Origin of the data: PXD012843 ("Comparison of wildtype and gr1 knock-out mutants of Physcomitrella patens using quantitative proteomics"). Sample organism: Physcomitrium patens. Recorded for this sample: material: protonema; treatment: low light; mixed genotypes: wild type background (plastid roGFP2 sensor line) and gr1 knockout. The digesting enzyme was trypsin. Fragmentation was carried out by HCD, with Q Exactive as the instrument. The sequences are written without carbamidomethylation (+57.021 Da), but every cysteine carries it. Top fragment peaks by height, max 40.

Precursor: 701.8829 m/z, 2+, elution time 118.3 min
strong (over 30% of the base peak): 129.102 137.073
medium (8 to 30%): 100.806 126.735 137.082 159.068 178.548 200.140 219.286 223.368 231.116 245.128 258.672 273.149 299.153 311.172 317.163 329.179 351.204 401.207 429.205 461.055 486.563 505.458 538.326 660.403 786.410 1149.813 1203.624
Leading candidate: AKEEGDLPLVGFK - 0.90
Mods: none; Formula: C64H103N15O20; Theoretical neutral mass: 1401.7504 Da; Mass error: +0.6 ppm; Share of listed intensity explained: 39%; Bond coverage: 4 of 12; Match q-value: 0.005; From protein: 6-phosphogluconate dehydrogenase, decarboxylating (LOC112292009, A9SCV7); Species: Physcomitrium patens; Observed mass: 1401.751 Da
What each peak is:
ion	m/z
y1-H2O	129.102
b2	200.140
b3-H2O	311.172
b3	329.179
y3	351.204
y6	660.403
y11	1203.624